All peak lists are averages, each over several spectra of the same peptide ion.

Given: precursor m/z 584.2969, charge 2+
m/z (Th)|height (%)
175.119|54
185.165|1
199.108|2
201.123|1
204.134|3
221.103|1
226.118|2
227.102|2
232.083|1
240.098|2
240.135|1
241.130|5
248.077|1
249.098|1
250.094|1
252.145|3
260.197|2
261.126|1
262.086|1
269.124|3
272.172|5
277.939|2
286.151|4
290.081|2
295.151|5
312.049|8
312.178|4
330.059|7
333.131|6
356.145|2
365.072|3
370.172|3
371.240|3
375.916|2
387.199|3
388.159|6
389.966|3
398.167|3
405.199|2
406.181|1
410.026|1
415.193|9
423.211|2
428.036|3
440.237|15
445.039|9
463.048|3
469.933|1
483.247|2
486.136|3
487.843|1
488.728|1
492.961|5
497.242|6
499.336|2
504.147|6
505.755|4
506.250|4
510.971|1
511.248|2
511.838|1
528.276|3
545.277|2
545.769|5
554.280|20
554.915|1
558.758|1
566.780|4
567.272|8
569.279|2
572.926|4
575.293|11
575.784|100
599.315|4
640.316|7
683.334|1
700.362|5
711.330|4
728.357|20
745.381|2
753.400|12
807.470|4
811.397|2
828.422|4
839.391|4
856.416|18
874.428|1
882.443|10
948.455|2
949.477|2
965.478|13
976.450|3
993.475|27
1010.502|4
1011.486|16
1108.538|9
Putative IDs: {"REEIAEQHR": "secure, 99%"}
Chemical formula: C47H78N18O17; Share of listed intensity explained: 65%; From protein: Formate acetyltransferase 1 (pflB, P09373); Protein positions: 221-229; Residues the ladder does not order: none
Labelled peaks:
175.12	y1
269.12	b2-NH3
286.15	b2
295.15	y2-NH3
312.18	y2
387.20	a3
398.17	b3-NH3
415.19	b3
423.21	y3-NH3
440.24	y3
488.73	b8-NH3++
497.24	b8++
506.25	y8++
511.25	b4-NH3
528.28	b4
569.28	y4
575.29	precursor-H2O++
575.78	precursor-NH3++
599.32	b5
640.32	y5
700.36	a6
711.33	b6-NH3
728.36	b6
753.40	y6
828.42	a7
839.39	b7-NH3
856.42	b7
882.44	y7
965.48	a8
976.45	b8-NH3
993.48	b8
1011.49	y8

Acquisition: The sample comes from Escherichia coli. MS2 fragmentation method: HCD.